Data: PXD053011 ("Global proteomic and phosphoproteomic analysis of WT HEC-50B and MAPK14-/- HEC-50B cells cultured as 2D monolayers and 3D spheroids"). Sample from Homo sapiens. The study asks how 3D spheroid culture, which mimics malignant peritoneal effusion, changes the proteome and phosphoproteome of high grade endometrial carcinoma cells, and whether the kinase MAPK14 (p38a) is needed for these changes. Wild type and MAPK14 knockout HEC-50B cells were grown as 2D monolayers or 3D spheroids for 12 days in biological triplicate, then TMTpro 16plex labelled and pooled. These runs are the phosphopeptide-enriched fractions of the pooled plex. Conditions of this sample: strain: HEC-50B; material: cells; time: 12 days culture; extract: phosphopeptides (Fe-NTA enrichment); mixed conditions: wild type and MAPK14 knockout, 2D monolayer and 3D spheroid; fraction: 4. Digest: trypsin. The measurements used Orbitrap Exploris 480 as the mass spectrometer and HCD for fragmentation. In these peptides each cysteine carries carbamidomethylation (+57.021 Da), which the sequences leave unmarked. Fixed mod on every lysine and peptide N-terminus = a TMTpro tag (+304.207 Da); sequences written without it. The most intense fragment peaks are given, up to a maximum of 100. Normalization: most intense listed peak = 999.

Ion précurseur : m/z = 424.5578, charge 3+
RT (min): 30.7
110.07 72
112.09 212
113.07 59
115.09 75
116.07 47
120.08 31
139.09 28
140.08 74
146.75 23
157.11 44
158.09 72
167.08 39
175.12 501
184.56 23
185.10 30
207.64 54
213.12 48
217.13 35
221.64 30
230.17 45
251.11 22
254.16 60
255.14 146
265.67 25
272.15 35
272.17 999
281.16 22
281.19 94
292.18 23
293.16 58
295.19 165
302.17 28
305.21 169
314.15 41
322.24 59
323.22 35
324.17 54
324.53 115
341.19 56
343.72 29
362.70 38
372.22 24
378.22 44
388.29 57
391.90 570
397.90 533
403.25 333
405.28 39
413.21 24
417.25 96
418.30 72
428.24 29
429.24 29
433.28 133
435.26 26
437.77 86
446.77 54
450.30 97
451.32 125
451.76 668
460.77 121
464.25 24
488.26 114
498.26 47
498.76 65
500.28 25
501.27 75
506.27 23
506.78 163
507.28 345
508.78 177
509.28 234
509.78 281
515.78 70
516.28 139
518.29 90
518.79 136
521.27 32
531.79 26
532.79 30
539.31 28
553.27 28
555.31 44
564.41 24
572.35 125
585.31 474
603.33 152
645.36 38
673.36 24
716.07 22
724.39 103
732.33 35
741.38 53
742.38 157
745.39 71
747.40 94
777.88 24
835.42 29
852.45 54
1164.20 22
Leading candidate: QRPFS[Phospho]PR (99%)
Chemical formula: C47[13C]7H88N15[15N]2O16P
Monoisotopic mass: 1270.6508 Da
Intensity explained: 45%
Bond coverage: 6 of 6
Protein's organism: Homo sapiens
Observed mass: 1270.652 Da
Termini: one end was not made by the enzyme
Ions assigned:
- 175.12: y1
- 272.17: y2
- 433.28: b1
- 295.19: b2 2+
- 343.72: b3 2+
- 417.25: b4 2+
- 157.11: y1-H2O
- 158.09: y1-NH3
- 254.16: y2-H2O
- 255.14: y2-NH3
- 341.19: y3-H3PO4
- 488.26: y4-H3PO4
- 585.31: y5-H3PO4
- 293.16: y5-H3PO4 2+
- 572.35: b2-NH3
- 451.76: b5-H3PO4 2+
- 405.28: a1
- 391.90: precursor-H3PO4 3+
- 112.09: immonium R-NH3
- 120.08: immonium F
- 305.21: cleaved tag